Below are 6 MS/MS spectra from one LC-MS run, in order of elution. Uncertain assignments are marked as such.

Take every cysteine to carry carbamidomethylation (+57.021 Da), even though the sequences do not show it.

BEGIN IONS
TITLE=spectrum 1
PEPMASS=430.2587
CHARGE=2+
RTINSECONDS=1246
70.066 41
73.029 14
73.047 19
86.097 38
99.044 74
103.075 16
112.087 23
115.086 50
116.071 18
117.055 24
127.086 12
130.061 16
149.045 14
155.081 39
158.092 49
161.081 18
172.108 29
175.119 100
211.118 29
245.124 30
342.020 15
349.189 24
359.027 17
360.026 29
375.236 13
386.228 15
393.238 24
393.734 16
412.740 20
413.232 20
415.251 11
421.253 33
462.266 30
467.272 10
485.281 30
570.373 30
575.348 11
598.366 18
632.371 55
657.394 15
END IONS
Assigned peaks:
175.12 y1 +R
375.24 y3 +LS
462.27 y4 +S
575.35 y5 +L
632.37 y6 +G
485.28 b5
598.37 b6 +L
158.09 y1-NH3
245.12 y2-NH3
393.24 y7-NH3 2+
211.12 b2-NH3
467.27 b5-H2O
570.37 a6
421.25 parent-H2O 2+
86.10 imm. L/I
112.09 imm. R-NH3
Best match: GR(me)GLSLSR
Match confidence: 90%
Mods: methylation on R2; Calculated monoisotopic mass: 858.5035 Da; Intensity explained: 48%; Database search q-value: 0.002; Measured neutral mass: 858.503 Da; Residues the ladder does not order: G1-R2

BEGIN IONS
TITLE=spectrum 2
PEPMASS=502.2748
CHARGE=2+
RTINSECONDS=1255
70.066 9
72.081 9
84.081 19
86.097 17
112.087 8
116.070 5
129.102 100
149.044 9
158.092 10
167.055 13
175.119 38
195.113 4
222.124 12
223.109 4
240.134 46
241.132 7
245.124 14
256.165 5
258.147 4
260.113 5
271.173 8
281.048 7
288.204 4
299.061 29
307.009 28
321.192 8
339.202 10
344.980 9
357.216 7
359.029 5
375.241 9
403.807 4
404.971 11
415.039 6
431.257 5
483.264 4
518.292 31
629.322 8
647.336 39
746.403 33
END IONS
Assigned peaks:
175.12 y1 +R
288.20 y2 +L
518.29 y4 +TE
647.34 y5 +E
746.40 y6 +V
258.15 b2 +EK
357.22 b3 +V
158.09 y1-NH3
271.17 y2-NH3
629.32 y5-H2O
240.13 b2-H2O
339.20 b3-H2O
72.08 imm. V
84.08 imm. K-NH3
86.10 imm. L/I
112.09 imm. R-NH3
Best match: EKVETELR
Match confidence: 85%
Mods: none; Calculated monoisotopic mass: 1002.5346 Da; Intensity explained: 48%; Measured neutral mass: 1002.535 Da; Residues the ladder does not order: E1-K2, T5-E6

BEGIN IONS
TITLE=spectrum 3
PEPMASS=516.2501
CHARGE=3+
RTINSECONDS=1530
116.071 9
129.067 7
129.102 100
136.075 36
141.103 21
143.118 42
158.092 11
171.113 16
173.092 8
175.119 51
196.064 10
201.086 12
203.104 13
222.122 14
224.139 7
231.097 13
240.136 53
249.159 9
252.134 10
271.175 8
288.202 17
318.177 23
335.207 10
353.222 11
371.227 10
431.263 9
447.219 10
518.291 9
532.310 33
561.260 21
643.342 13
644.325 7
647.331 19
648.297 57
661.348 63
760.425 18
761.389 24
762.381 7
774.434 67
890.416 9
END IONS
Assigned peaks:
175.12 y1 +R
318.18 y2 +E(me)
447.22 y3 +E
561.26 y4 +N
648.30 y5 +S
761.39 y6 +L
890.42 y7 +E
171.11 b2 +AV
158.09 y1-NH3
143.12 a2
Best match: AVTEQGAELSNEE(me)R
Match confidence: 85%
Mods: methylation on E13; Calculated monoisotopic mass: 1545.7271 Da; Intensity explained: 30%; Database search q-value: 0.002; Taxon: Mus musculus; Measured neutral mass: 1545.728 Da; Residues the ladder does not order: A1-V2, T3-A7

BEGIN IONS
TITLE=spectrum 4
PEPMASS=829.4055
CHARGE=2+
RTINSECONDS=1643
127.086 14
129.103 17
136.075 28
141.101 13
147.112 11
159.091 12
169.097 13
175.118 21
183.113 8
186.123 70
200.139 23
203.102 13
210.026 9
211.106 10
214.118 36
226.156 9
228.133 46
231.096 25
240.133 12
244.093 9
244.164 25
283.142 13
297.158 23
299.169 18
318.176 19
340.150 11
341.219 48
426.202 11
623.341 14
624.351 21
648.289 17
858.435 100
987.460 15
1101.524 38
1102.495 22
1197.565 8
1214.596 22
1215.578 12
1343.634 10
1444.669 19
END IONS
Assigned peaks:
175.12 y1 +R
318.18 y2 +E(me)
648.29 y5 +SNE
858.44 y7 +PL
987.46 y8 +E
1101.52 y9 +N
1214.60 y10 +L
1343.63 y11 +E
1444.67 y12 +T
214.12 b2 +NV
1197.57 y10-NH3
297.16 b3-H2O
426.20 b4-H2O
186.12 a2
200.14 int. LN-CO
203.10 int. TE-CO
228.13 int. LN
231.10 int. TE
244.09 int. NE
Best match: NVTELNEPLSNEE(me)R
Match confidence: 85%
Alternatives: NVTELNEPLSNE(me)ER, 5%
Same sequence; the site is what is uncertain.
Mods: methylation on E13; Calculated monoisotopic mass: 1656.7955 Da; Intensity explained: 60%; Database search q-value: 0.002; Taxon: Mus musculus; Measured neutral mass: 1656.796 Da; Residues the ladder does not order: N1-V2, P8-L9, S10-E12

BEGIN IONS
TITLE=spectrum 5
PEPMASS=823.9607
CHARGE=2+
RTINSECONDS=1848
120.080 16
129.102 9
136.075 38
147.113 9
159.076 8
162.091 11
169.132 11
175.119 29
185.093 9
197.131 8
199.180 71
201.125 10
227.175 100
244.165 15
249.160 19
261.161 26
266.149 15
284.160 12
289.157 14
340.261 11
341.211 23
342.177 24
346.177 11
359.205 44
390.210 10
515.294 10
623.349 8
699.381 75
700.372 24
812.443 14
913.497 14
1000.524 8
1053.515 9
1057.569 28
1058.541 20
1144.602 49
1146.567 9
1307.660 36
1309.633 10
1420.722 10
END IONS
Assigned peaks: no ion series assigned
Best match: no peptide assigned
Measured neutral mass: 1645.907 Da

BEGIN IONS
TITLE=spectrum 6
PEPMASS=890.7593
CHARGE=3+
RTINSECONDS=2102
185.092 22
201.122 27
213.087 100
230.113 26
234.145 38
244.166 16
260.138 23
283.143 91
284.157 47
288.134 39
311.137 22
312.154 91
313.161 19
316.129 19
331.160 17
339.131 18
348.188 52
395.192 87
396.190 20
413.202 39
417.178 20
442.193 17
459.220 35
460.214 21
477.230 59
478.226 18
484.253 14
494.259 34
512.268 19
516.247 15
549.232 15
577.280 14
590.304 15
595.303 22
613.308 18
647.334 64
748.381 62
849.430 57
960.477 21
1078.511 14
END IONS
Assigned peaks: no ion series assigned
Best match: none found
Measured neutral mass: 2669.256 Da

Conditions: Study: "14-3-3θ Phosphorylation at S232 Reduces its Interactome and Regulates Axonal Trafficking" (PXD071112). The sample is from Mus musculus. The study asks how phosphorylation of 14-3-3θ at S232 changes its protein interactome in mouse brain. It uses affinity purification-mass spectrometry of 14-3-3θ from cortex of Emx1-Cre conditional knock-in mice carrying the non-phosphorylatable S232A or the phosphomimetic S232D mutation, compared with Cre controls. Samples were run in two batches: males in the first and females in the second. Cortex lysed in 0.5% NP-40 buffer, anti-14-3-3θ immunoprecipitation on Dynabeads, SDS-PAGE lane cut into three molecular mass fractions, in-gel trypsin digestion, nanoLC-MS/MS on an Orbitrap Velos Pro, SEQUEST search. The sample was digested using trypsin. MS/MS on LTQ Orbitrap Velos, fragmentation by HCD.